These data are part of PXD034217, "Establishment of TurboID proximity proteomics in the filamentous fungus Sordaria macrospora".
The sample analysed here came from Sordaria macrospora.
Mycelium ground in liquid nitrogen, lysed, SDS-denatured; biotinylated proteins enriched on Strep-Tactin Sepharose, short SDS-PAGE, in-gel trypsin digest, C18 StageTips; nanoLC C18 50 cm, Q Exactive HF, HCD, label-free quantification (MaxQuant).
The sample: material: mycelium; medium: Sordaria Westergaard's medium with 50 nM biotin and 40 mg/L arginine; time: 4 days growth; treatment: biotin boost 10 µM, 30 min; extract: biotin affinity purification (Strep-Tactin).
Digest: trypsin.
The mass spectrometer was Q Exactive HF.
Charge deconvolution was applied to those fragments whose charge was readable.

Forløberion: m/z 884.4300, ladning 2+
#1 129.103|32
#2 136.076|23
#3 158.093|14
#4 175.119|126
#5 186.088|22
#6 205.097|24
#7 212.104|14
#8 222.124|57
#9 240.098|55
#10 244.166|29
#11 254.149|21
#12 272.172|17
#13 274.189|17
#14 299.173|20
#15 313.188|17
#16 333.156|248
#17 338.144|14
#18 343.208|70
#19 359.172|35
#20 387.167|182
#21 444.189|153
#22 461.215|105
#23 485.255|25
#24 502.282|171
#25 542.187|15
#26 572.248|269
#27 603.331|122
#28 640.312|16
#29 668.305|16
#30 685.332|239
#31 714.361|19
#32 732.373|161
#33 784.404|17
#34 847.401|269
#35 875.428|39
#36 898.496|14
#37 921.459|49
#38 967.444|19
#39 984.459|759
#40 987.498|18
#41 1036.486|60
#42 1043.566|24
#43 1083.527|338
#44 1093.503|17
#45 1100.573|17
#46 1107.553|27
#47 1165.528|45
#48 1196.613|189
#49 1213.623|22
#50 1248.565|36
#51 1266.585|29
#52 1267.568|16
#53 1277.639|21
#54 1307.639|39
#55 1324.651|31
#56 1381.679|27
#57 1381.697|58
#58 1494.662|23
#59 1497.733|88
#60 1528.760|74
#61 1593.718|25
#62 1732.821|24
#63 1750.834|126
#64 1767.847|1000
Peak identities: 175.119 y(1); 274.189 y(2); 502.282 y(4); 603.331 y(5); 732.373 y(6); 847.401 y(7); 984.459 y(8); 1083.527 y(9); 1196.613 y(10); 1381.697 y(12); 1528.760 y(13); 240.098 b(2); 387.167 b(3); 444.189 b(4); 572.248 b(5); 685.332 b(6); 784.404 b(7); 921.459 b(8); 1036.486 b(9); 1165.528 b(10); 1266.585 b(11); 1494.662 b(13); 158.093 y(1)-NH3; 485.255 y(4)-NH3; 714.361 y(6)-H2O; 1307.639 y(11)-NH3; 668.305 b(6)-NH3; 1248.565 b(11)-H2O; 212.104 a(2); 359.172 a(3); 875.428 p-H2O²⁺; 1767.847 p; 186.088 int. GQ; 205.097 int. FG; 299.173 int. GQL; 333.156 int. QFG; 461.215 int. QFGQ
Suggested sequence: (-17.03)-QQFGQLVHDETPMVR, probability 99%
Modified residues: cyclisation to pyroglutamate on the N-terminus | Elemental formula: C77H118N22O24S | Mass error: +2.5 ppm | Share of listed intensity explained: 86% | Backbone bonds with an ion: 12 of 14 | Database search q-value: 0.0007 | Source protein: Protein phosphatase PP2A regulatory subunit A (SMACR_01919, A0A8S8ZHQ9) | Location: 169-183 | Taxon: Sordaria macrospora | Residues the ladder does not order: Q1-Q2, P12-M13